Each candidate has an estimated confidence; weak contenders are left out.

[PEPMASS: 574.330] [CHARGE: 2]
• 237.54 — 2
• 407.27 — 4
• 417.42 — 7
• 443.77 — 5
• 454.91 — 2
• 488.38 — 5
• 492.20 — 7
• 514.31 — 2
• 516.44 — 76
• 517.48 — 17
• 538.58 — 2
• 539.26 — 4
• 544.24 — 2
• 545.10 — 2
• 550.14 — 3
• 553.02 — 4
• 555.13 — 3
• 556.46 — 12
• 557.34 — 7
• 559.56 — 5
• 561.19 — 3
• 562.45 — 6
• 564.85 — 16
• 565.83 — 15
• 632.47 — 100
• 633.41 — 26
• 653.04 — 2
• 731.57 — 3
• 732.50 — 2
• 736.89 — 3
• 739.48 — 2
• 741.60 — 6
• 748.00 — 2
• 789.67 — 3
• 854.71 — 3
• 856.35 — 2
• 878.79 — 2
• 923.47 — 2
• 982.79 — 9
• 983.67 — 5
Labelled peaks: 407.27 = y4, 417.42 = b4, 516.44 = b5, 517.48 = b5 isotope, 632.47 = y6, 633.41 = y6 isotope, 731.57 = y7, 741.60 = b7, 854.71 = b8, 982.79 = b10, 983.67 = b10 isotope
Suggested sequence: VVAFVPQLGAF, 0.99
Monoisotopic mass: 1146.6437 Da | Neutral mass: 1146.645 Da | Order not fixed by the main ion series: V1-F4, P6-Q7, G9-A10

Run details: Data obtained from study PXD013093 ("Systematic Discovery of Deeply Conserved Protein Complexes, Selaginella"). Taxon: Selaginella moellendorffii. Recorded for this sample: run type: fraction series; material: green tissue; extract: native protein extract, size exclusion chromatography; fraction: SEC fraction 30. The protease here was trypsin. Acquisition instrument: Orbitrap Fusion Lumos. Low-resolution MS/MS; allow 0.5 m/z on fragment masses.